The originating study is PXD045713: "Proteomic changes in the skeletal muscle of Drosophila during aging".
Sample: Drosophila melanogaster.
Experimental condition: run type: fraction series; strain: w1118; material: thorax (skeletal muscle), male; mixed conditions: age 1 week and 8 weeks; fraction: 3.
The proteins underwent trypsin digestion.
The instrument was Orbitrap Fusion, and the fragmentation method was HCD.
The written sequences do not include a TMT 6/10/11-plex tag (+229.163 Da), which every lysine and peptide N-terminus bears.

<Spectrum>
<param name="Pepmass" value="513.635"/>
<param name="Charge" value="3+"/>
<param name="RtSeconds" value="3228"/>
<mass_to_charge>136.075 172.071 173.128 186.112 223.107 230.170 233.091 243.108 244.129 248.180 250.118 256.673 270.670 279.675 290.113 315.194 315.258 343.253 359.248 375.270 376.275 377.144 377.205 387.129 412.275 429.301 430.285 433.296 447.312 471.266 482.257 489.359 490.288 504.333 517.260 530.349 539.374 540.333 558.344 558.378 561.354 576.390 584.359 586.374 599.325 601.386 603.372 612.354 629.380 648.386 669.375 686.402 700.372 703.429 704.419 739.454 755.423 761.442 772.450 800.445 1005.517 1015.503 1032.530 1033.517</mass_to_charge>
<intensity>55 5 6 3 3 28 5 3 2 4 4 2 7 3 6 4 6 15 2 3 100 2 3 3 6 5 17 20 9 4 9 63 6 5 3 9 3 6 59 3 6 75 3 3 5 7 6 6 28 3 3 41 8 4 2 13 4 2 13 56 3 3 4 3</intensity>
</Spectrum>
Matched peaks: y1+ 376.275, y2+ 489.359, y3+ 576.390, y4+ 739.454, b1+ 343.253, b2+ 430.285, b3+ 558.344, b4+ 629.380, b5+ 686.402, b6+ 800.445, y1-NH3+ 359.248, y3-H2O+ 558.378, b2-H2O+ 412.275, b3-H2O+ 540.333, b4-NH3+ 612.354, b5-NH3+ 669.375, b8-H2O+ 1032.530, b8-NH3+ 1033.517, a1+ 315.258, a3+ 530.349, a4+ 601.386, a6+ 772.450, internal GN 172.071, internal AGN 243.108, immonium Y 136.075, tag ion 230.170
Rank 1: LSQAGNYSIK
Confidence: firm
Monoisotopic mass: 1537.8870 Da | Bonds covered: 9 of 9 | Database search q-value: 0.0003 | Taxon: Drosophila melanogaster